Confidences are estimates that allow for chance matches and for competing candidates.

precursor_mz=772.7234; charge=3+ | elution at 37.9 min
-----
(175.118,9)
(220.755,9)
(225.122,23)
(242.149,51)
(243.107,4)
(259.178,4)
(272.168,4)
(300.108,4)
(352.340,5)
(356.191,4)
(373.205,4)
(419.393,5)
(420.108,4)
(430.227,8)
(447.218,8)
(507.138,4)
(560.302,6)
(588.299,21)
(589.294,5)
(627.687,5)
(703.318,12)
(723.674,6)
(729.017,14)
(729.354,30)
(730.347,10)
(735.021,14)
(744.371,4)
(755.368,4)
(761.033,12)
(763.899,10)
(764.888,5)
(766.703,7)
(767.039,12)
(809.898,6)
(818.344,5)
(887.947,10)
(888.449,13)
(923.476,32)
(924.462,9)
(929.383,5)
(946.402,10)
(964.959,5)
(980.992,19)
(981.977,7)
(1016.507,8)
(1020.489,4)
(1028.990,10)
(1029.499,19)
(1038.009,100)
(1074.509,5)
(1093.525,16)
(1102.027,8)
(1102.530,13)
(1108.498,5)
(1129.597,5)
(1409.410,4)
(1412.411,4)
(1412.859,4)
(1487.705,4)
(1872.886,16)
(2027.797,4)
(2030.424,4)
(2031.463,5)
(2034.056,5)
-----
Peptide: IQNDAGVRIQFKQDDGTGPEK
Probability: 99%
Calculated monoisotopic mass: 2315.1506 Da; Error: -1.0 ppm; Explained intensity: 63%; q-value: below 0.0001; Measured neutral mass: 2315.148 Da; Order not fixed by the main ion series: G6-V7, R8-F11, G16-T17, P19-K21
Fragment matches:
225.122 b2-NH3
242.149 b2
243.107 int QN
356.191 b3
373.205 y3
430.227 y4
588.299 y6
703.318 y7
735.021 y20+++
766.703 p-H2O+++
767.039 p-NH3+++
809.898 y14++
818.344 y8
887.947 y16++
888.449 y16++ isotope
923.476 y17++
929.383 y9-NH3
946.402 y9
980.992 y18++
1028.990 y19-H2O++
1029.499 y19-NH3++
1038.009 y19++
1074.509 y10
1093.525 y20-NH3++
1102.027 y20++
1102.530 y20++ isotope

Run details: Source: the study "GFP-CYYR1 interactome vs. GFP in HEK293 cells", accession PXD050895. Sample from Homo sapiens. Experimental condition: strain: HEK293; material: cell lysate; extract: GFP-Trap affinity pull-down. Proteins were proteolysed with trypsin. The measurements used Q Exactive HF-X as the mass spectrometer and HCD for fragmentation.